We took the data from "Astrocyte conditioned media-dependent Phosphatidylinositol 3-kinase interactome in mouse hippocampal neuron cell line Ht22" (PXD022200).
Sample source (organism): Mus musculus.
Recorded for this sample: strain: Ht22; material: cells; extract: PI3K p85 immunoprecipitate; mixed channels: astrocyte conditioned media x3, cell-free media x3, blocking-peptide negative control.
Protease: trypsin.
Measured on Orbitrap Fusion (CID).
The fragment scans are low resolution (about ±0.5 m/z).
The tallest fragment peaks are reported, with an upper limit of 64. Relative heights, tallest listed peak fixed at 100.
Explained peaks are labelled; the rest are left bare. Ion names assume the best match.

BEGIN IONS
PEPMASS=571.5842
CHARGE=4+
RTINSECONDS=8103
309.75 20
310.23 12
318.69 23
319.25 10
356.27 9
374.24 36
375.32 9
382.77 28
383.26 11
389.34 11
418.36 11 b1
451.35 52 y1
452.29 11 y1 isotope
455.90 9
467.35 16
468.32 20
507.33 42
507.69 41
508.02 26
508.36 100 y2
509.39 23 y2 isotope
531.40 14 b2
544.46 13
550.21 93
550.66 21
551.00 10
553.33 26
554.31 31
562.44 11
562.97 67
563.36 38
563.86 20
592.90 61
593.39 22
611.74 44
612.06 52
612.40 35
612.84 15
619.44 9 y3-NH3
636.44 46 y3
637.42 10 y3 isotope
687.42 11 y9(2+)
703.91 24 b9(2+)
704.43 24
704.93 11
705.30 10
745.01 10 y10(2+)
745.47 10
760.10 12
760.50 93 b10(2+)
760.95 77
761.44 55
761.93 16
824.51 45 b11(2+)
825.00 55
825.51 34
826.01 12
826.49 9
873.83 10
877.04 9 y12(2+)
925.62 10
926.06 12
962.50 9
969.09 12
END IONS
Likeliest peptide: (itraq8)-ILTYDFIHVIQQGK(itraq8)
Confidence in the match: very high
PTMs: an iTRAQ 8-plex tag on the N-terminus and an iTRAQ 8-plex tag on K14
Chemical formula: C93[13C]14H171N25[15N]2O27
Precursor mass error: -7.5 ppm
Matched intensity: 27%
Organism: Mus musculus
Neutral mass: 2282.308 Da
Order not shown by the fragments: T3-Y4, F6-V9